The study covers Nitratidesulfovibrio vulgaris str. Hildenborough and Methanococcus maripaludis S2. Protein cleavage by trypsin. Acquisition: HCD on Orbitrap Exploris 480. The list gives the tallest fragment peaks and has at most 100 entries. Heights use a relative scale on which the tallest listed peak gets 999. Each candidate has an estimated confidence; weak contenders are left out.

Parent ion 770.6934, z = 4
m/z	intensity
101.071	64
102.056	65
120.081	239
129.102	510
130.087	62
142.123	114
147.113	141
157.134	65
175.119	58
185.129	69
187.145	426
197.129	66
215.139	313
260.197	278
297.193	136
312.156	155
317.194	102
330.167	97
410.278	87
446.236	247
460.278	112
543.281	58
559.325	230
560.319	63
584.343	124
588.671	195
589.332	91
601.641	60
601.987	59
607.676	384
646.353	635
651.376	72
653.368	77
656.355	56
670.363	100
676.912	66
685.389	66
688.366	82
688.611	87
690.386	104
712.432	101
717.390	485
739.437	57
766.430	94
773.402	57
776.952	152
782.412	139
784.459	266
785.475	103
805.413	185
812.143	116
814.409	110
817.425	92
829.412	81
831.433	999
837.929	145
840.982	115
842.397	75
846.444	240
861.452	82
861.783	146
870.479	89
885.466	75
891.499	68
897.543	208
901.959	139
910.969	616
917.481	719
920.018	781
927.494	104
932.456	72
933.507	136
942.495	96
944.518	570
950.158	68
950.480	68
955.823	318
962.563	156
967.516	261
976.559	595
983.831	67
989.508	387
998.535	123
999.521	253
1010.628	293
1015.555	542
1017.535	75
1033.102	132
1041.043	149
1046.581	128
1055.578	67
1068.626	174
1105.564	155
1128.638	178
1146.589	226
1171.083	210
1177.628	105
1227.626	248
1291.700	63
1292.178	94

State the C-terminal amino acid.
Arginine, i.e. R.

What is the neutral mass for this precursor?
3078.744 Da. Working: subtract the proton mass 1.00728 from the m/z, then multiply by 4.

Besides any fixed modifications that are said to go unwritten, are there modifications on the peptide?
No, none.

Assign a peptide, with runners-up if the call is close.
KINEVTVLIKDVAEQTGLLALNASIEAAR
Chance of being right: 99%
Other possibilities: none in contention

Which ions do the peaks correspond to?
mz,ion
175.119,y(1)
317.194,y(3)
446.236,y(4)
559.325,y(5)
646.353,y(6)
717.390,y(7)
831.433,y(8)
944.518,y(9)
1015.555,y(10)
1128.638,y(11)
584.343,b(5)
685.389,b(6)
784.459,b(7)
897.543,b(8)
1010.628,b(9)
676.912,b(12)(2+)
712.432,b(13)(2+)
776.952,b(14)(2+)
840.982,b(15)(2+)
891.499,b(16)(2+)
920.018,b(17)(2+)
976.559,b(18)(2+)
651.376,b(18)(3+)
1033.102,b(19)(2+)
1068.626,b(20)(2+)
812.143,b(23)(3+)
814.409,y(8)-NH3
927.494,y(9)-NH3
998.535,y(10)-NH3
766.430,precursor-NH3(4+)
157.134,int LA-CO
185.129,int LA
101.071,imm. Q
102.056,imm. E
Probable co-eluting peptide: ITDPAKLMEFIEQEEKMLKDMVAEIK, 4+, precursor 770.65. Ions: y(1) 147.113, b(2) 215.139, y(2) 260.197, b(3) 330.167, y(4) 460.278, y(6) 690.386, b(7) 739.437, y(7) 805.413, b(8) 870.479, y(8) 933.507, b(9) 999.521, b(10) 1146.589, y(10) 1177.628